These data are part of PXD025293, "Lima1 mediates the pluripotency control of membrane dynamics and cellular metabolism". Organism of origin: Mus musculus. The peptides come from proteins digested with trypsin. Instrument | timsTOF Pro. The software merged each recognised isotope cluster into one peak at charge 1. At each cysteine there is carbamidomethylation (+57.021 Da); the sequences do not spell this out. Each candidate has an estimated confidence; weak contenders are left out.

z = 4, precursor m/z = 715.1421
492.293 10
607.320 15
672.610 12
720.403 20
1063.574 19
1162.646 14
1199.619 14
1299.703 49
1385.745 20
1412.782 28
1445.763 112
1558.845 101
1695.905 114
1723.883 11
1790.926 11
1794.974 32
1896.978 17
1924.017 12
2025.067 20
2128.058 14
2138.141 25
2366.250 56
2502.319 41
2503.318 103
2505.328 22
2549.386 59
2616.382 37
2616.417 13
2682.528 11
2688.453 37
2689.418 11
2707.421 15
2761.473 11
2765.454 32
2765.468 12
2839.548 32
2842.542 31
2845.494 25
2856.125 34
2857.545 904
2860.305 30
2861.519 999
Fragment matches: 492.293 [b5], 607.320 [b6], 672.610 [y23 4+], 720.403 [b7], 1063.574 [b10], 1162.646 [b11], 1199.619 [y10], 1299.703 [b12], 1412.782 [b13], 1445.763 [y12], 1558.845 [y13], 1695.905 [y14], 1794.974 [y15], 1924.017 [y16], 2025.067 [y17], 2138.141 [y18], 2366.250 [y20], 2503.318 [y21], 2616.417 [y22], 2857.545 [precursor]
Suggested sequence: GLALHDILTEVHLFVHRVDFPSSVR - 0.99
Elemental formula: C131H205N37O35
Calculated mass: 2856.5399 Da
Precursor mass error: -0.2 ppm
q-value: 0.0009
From protein: Replication factor C subunit 5 (Rfc5, Q9D0F6)
Protein's organism: Mus musculus
Observed mass: 2856.539 Da
Order taken from the database: G1-L2, F14-V15, H16-R25